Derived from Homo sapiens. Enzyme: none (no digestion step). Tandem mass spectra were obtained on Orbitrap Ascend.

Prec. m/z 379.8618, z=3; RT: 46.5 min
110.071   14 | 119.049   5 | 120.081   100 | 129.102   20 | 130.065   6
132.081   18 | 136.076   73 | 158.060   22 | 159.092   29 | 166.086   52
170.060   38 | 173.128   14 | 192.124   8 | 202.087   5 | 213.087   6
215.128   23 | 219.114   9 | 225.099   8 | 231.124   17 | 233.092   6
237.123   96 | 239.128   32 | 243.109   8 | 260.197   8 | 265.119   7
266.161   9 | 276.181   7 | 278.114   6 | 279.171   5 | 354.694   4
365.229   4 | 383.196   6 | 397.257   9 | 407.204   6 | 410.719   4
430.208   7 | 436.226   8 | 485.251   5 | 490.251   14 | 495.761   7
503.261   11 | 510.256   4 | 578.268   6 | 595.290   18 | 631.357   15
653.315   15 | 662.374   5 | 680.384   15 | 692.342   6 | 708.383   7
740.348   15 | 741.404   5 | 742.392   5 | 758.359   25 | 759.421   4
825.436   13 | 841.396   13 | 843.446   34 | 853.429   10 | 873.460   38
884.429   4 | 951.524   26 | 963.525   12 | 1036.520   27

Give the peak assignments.
120.081 [immonium F] | 237.123 [a2] | 136.076 [immonium Y] | 166.086 [y1] | 873.460 [y7] | 1036.520 [y8] | 631.357 [y5] | 110.071 [immonium H] | 841.396 [b7-18] | 503.261 [y4] | 266.161 [int. KH] | 225.099 [int. HS] | 243.109 [int. NQ] | 430.208 [b7^2] | 265.119 [b2] | 278.114 [int. YN] | 742.392 [y6-17] | 741.404 [y6-18] | 279.171 [y2] | 485.251 [y4-18] | 510.256 [y8-17^2] | 759.421 [y6]

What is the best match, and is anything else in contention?
TYNQKHSLF (0.99)

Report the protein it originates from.
Mid1-interacting protein 1 (MID1IP1, Q9NPA3), residues 7 to 15.